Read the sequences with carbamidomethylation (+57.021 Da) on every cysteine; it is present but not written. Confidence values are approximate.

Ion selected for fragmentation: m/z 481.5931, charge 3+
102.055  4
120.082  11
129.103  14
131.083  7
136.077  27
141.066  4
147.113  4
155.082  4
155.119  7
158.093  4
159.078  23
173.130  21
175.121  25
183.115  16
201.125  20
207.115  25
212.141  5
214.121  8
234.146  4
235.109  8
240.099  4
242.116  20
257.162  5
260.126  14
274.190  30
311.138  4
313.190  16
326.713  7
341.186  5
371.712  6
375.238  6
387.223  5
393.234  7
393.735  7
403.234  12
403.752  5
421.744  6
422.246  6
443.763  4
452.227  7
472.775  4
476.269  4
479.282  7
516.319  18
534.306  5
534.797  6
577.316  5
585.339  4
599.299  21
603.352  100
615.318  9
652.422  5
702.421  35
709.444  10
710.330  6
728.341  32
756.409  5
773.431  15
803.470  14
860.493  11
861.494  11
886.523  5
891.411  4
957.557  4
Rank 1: EVEQAINNELKR (90%)
Calculated mass: 1441.7525 Da; Precursor mass error: +3.4 ppm; Share of listed intensity explained: 14%; Bond coverage: 4 of 11; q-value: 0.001; Measured neutral mass: 1441.757 Da; Stretches of unproven order: E1-Q4, N7-K11
Explained peaks: {"102.06": "a1", "158.09": "y1-NH3", "175.12": "y1", "201.13": "a2", "387.22": "y6++", "443.76": "y7++", "479.28": "y8++", "534.31": "y9-H2O++", "534.80": "y9-NH3++", "756.41": "y6-NH3", "773.43": "y6", "886.52": "y7", "957.56": "y8"}
Probably mixed in: TGTVSLEVR (2+), giving b2 159.08, b3 260.13, y2 274.19, y3 403.23, y4 516.32, y5 603.35, y6 702.42, y7 803.47, y8 860.49

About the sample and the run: The protease used was trypsin. Instrument = Orbitrap Fusion Lumos; fragmentation = HCD.